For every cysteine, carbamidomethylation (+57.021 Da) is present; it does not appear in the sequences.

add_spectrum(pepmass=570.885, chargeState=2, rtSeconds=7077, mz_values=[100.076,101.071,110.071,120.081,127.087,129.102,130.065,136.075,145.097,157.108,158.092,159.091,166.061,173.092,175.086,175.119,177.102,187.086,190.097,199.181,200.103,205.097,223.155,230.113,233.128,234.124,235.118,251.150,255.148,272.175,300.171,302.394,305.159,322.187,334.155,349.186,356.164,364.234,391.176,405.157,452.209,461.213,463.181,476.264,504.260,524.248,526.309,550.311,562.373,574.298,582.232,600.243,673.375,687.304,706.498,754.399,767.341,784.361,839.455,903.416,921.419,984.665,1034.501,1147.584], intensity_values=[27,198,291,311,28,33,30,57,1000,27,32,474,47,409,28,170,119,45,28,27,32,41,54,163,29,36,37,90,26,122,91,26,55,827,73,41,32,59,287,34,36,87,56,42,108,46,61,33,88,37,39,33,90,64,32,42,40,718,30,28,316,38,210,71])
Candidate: RLILPLIFR (50%); RLLLPLIFR (50%)
Precursor neutral mass: 1139.755 Da
Identified fragments (top candidate): immonium F = 120.081, y1-H2O = 157.108, y1-NH3 = 158.092, y1 = 175.119, y2-NH3 = 305.159, y2 = 322.187, precursor-NH3^2 = 562.373, b6 = 706.498, y8 = 984.665

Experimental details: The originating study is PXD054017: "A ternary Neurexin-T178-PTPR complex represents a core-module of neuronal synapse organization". Organisms in this study: Mus musculus and Rattus norvegicus. Experimental condition: material: brain membrane fraction; treatment: none (input membranes); method: Q Exactive HF-X, HCD top25. Digestion was done with trypsin. The technique used to fragment the peptides was HCD.